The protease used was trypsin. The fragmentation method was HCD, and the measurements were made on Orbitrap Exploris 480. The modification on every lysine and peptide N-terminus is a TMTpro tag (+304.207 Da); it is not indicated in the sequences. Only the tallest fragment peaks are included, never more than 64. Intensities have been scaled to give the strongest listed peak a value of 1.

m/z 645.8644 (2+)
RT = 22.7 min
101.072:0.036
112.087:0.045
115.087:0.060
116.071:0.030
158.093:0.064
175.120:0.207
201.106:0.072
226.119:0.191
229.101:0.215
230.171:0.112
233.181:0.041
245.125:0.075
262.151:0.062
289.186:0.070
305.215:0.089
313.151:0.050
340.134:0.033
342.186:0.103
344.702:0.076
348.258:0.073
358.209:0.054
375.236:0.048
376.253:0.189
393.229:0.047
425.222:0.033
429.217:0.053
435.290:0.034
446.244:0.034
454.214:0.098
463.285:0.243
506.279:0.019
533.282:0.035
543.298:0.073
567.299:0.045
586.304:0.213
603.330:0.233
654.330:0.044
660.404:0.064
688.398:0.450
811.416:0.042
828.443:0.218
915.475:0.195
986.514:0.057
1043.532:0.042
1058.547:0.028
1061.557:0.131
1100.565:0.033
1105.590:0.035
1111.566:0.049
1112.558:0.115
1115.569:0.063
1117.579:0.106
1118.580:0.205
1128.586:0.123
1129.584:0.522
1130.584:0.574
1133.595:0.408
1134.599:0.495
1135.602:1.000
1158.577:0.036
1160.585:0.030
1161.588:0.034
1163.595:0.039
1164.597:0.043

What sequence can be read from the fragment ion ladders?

Precursor: m/z 645.8644; charge: 2+; neutral mass: 1289.714 Da.

y-ion ladder, read starting at the C-terminus, from H2O plus a proton (19.018):
y1 175.120: +156.102 = R
y2 262.151: +87.031 = S
y3 375.236: +113.085 = L/I
y4 506.279: +131.043 = M
y5 603.330: +97.051 = P
y7 828.443: +225.113 = a gap, perhaps P + Q
y8 915.475: +87.032 = S
Mass difference, last y ion to MH+: 375.25 = A with the terminal +304.21

b series, reading in from the N-terminus, initial value a proton (1.007):
b1 376.253: +375.246 = A with the terminal +304.21
b2 463.285: +87.032 = S
b4 688.398: +225.113 = a gap, perhaps P + Q

Sequence with mass gaps: AS[225.113]PMLSR. Any L could be I.

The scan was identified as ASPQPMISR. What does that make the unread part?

PQ accounts for the 225.113 gap (calc. 225.111).
Whole peptide: calculated 1289.709 Da, measured 1289.714.

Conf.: very high
Peak annotations: [(101.072, "imm(Q)"), (112.087, "imm(R-NH3)"), (158.093, "y1-NH3+"), (175.120, "y1+"), (245.125, "y2-NH3+"), (262.151, "y2+"), (305.215, "whole tag"), (313.151, "int(SPQ)"), (342.186, "int(PMI)"), (348.258, "a1+"), (358.209, "y3-NH3+"), (375.236, "y3+"), (376.253, "b1+"), (429.217, "int(PMIS)"), (435.290, "a2+"), (454.214, "int(PQPM)"), (463.285, "b2+"), (506.279, "y4+"), (567.299, "int(PQPMI)"), (586.304, "y5-NH3+"), (603.330, "y5+"), (654.330, "int(PQPMIS)"), (660.404, "a4+"), (688.398, "b4+"), (811.416, "y7-NH3+"), (828.443, "y7+"), (915.475, "y8+")]